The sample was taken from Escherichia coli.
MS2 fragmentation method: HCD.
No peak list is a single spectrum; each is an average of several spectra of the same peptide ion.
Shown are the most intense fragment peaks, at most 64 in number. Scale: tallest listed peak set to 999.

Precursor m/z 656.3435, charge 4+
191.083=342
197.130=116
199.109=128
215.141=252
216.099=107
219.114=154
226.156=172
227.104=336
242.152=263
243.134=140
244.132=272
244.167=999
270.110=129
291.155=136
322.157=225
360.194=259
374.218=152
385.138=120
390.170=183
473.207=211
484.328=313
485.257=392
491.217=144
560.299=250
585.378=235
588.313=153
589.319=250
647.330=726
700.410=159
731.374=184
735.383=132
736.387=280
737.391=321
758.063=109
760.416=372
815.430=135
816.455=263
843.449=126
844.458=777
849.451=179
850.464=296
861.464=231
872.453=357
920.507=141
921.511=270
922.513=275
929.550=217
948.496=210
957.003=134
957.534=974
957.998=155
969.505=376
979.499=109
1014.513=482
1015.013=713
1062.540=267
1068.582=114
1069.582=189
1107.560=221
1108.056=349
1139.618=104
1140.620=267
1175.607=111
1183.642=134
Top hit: TTGDRLSIIPEYTLNSTLSWQAR
Probability: 99%
Competing matches: none found
Monoisotopic mass: 2621.3449 Da
Explained intensity: 27%
Protein: Ferrienterobactin receptor (fepA, P05825)
Position in protein: 616-638
Residues whose order the peaks leave open: T1-S7, I9-E11, Y12-T13, Q21-R23
Fragment matches:
y3 374.218
y4 560.299
y5 647.330
y6 760.416
y7 861.464
y8 948.496
y9 1062.540
y10++ 588.313
b7 731.374
b8 844.458
b11 1183.642
y7-H2O 843.449
b16-H2O++ 872.453
a8 816.455
PEY internal 390.170
PEYT internal 491.217